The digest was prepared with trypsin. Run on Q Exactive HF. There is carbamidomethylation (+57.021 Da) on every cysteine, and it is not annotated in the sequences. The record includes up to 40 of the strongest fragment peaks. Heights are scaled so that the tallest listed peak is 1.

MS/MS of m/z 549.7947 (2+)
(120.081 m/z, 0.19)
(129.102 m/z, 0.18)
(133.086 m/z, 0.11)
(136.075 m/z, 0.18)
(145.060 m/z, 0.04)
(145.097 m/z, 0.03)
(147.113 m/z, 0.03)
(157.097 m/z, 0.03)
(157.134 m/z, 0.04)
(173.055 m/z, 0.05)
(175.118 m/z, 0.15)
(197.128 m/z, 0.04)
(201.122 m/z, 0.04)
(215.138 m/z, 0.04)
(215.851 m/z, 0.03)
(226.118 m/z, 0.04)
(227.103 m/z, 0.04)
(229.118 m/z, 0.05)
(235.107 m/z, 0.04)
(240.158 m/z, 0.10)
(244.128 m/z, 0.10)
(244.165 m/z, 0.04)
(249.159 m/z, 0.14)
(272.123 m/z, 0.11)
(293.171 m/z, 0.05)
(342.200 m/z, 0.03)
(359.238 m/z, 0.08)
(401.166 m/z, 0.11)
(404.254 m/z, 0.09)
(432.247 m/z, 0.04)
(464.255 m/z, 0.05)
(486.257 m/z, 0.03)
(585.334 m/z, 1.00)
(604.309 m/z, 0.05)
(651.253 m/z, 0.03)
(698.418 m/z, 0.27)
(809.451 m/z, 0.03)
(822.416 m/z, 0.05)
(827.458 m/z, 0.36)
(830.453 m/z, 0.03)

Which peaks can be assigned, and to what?
175.118 [y1 +R], 359.238 [y3 +IA], 585.334 [y5 +PE], 293.171 [y5(2+)], 698.418 [y6 +L], 827.458 [y7 +E], 173.055 [b2 +N[+0.9840]G], 272.123 [b3 +V], 401.166 [b4 +E], 809.451 [y7-H2O], 145.060 [a2], 244.128 [a3], 129.102 [internal-GV-CO], 157.097 [internal-GV], 201.122 [internal-VE-CO], 227.103 [internal-PE], 229.118 [internal-VE], 342.200 [internal-VEL]

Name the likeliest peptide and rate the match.
N[+0.9840]GVELPEIAR
Match confidence: 98%
Next best: none found

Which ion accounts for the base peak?
That peak, m/z 585.334, is y5: the last 5 residues (PEIAR), charge 1+.

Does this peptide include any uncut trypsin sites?
Zero missed sites.

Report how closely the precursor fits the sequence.
Taking 549.7931 as the calculated m/z, the error equals +2.9 ppm.

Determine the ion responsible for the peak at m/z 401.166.
mz=401.166; ion=b4; description=the first 4 residues (NGVE), charge 1+